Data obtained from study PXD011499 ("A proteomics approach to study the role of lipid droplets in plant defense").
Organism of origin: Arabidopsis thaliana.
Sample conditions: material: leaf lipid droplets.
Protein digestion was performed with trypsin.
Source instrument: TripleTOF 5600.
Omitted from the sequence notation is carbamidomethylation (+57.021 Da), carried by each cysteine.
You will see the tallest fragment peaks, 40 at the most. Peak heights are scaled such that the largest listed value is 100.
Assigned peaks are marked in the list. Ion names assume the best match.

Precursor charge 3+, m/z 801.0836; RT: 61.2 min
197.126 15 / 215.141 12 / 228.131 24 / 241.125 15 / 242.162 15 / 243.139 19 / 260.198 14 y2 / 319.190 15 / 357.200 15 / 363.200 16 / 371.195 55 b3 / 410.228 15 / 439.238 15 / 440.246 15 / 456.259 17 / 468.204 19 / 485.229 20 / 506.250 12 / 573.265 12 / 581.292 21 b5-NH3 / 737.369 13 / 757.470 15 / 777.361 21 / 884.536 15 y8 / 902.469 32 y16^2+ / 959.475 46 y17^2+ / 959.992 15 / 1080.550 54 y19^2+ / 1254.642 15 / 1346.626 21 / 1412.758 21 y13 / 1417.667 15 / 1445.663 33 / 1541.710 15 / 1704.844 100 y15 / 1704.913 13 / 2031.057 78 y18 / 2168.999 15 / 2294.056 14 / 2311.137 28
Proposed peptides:
#1 IQELNVYELNEGDRNSPAVLK	0.90
Theoretical neutral mass: 2400.2285 Da
Precursor error: +0.2 ppm
Explained intensity: 46%
Protein: Allene oxide cyclase 3, chloroplastic (AOC3, Q9LS01)
Position in protein: 85-105
Organism: Arabidopsis thaliana
Measured neutral mass: 2400.229 Da
Stretches of unproven order: I1-Q2, Y7-E8, L9-D13, R14-V19, L20-K21